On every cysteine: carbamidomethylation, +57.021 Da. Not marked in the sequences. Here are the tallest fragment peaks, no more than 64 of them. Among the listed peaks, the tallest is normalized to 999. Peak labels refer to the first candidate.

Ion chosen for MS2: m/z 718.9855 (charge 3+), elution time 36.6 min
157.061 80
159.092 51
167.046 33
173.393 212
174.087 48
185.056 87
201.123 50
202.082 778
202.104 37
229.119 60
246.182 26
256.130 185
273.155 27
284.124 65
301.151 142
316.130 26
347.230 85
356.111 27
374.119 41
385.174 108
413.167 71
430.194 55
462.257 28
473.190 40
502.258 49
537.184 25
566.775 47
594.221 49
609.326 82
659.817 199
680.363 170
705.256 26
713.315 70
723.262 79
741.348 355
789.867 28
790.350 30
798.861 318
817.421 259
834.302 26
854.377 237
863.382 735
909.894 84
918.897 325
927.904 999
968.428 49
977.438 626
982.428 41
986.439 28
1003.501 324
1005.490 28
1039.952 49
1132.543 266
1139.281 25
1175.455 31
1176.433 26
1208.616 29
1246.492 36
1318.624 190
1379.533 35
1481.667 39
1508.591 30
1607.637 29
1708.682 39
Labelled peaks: [(927.90, "y14++"), (202.08, "b2+"), (863.38, "y13++"), (977.44, "y15++"), (741.35, "y11++"), (918.90, "y14-H2O++"), (1003.50, "y8+"), (798.86, "y12++"), (1132.54, "y9+"), (817.42, "y7+"), (854.38, "y13-H2O++"), (659.82, "y10++"), (1318.62, "y10+"), (680.36, "y6+"), (301.15, "b3+"), (185.06, "b2-NH3+"), (347.23, "y3+"), (609.33, "y5+"), (413.17, "b4-NH3+"), (713.32, "parent-NH3+++"), (284.12, "b3-NH3+"), (229.12, "internal VE"), (430.19, "b4+"), (159.09, "Imm-W"), (201.12, "internal TV"), (968.43, "y15-H2O++"), (502.26, "y8++"), (594.22, "internal EDYW"), (174.09, "a2+"), (566.78, "y9++"), (374.12, "internal EED"), (473.19, "internal VEED"), (790.35, "y12-NH3++"), (462.26, "y4+"), (273.16, "a3+"), (356.11, "internal EED-H2O"), (246.18, "y2+"), (316.13, "internal WE"), (537.18, "internal EEDY")]
Suggested sequence: SNVEEDYWEWHAFDTVK
Confidence in the match: 99%
Other candidates: nothing close
PTMs: none
Molecular formula: C99H131N23O32
Precursor mass error: +0.8 ppm
Bond coverage: 14 of 16
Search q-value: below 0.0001
Protein: Succinate dehydrogenase flavoprotein subunit (sdhA, A0A0D8FVX5)
Location: 57-73
Precursor neutral mass: 2153.935 Da
Cleavage: one end was not made by the enzyme
Order not shown by the fragments: S1-N2, V16-K17

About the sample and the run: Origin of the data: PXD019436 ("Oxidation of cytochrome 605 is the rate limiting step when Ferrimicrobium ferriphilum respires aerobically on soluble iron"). Source species: Ferrimicrobium acidiphilum DSM 19497. Conditions of this sample: run type: fraction series; strain: DSM 19497; material: cells; fraction: basic reverse phase fraction 08. Digestion: trypsin. Fragmentation was carried out by HCD, with Orbitrap Fusion as the instrument.